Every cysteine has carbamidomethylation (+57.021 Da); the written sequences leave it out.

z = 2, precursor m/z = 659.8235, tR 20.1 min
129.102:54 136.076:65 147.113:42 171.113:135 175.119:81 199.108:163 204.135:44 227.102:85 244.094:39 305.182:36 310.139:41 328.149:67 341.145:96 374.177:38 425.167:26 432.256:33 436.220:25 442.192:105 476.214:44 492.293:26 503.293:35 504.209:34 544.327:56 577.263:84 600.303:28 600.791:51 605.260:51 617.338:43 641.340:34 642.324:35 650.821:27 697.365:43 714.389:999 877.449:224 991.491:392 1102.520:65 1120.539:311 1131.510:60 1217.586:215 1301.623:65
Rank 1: TPEGCEQVLTGK
Confidence in the match: 0.90
Chemical formula: C54H91N15O21S | Theoretical neutral mass: 1317.6235 Da | Error: +6.8 ppm | Share of listed intensity explained: 39% | Bonds covered: 6 of 11 | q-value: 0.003 | Taxon: Homo sapiens | Cleavage: one end was not made by the enzyme | Residues whose order the peaks leave open: G4-L9
Peak assignments: y1 +K = 147.11, y2 +G = 204.14, y3 +T = 305.18, y9 = 991.49, y10 +E = 1120.54, y11 +P = 1217.59, b2 +TP = 199.11, b3 +E = 328.15, y1-H2O = 129.10, y10-H2O = 1102.52, b3-H2O = 310.14, a2 = 171.11, precursor-H2O++ = 650.82

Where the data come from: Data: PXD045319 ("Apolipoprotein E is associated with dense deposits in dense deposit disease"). Sample origin: Homo sapiens. The study compares the glomerular proteome of two forms of C3 glomerulopathy, dense deposit disease and C3 glomerulonephritis, to explain why deposits appear dense only in dense deposit disease. Glomeruli were laser-microdissected from kidney biopsies of patient cases and controls and analysed by label-free LC-MS/MS. Sample conditions: material: laser-microdissected glomeruli (FFPE kidney biopsy). Cleaved with trypsin.